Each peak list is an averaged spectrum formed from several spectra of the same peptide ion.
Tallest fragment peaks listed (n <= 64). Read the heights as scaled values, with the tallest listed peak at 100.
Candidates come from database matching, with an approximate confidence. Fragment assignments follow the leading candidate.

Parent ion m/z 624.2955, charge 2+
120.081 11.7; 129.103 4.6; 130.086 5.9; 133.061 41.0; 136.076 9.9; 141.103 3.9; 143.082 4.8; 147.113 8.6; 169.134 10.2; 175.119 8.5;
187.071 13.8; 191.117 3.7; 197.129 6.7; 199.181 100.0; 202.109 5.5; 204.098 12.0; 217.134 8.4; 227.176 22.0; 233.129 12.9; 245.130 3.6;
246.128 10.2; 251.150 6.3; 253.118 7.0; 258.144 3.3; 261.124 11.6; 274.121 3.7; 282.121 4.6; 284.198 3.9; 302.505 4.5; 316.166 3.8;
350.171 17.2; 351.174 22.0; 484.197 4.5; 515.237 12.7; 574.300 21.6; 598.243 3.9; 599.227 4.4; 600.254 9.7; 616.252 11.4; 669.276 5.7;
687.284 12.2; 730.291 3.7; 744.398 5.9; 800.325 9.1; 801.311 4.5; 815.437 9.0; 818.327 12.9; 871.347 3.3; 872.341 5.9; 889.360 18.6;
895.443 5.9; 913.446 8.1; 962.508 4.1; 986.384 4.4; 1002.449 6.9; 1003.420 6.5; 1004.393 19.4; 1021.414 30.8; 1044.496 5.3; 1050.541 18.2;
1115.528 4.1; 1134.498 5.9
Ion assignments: 120.081 (Imm-F), 133.061 (y1), 187.071 (y2-NH3), 199.181 (a2), 204.098 (y2), 227.176 (b2), 258.144 (internal LGS), 282.121 (internal HGS), 284.198 (b3), 598.243 (y6-H2O), 599.227 (y6-NH3), 616.252 (y6), 730.291 (y7), 895.443 (b9-H2O), 913.446 (b9), 1003.420 (y10-H2O), 1004.393 (y10-NH3), 1021.414 (y10), 1044.496 (b10), 1115.528 (b11), 1134.498 (y11)
Peptide call: LLGSFNHGSMAN
Probability: 99%
Competing matches: none
Mods: none
Molecular formula: C53H82N16O17S
Monoisotopic mass: 1246.5765 Da
Explained intensity: 48%
Bond coverage: 8 of 11

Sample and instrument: Organism(s): Escherichia coli. Fragmentation = HCD.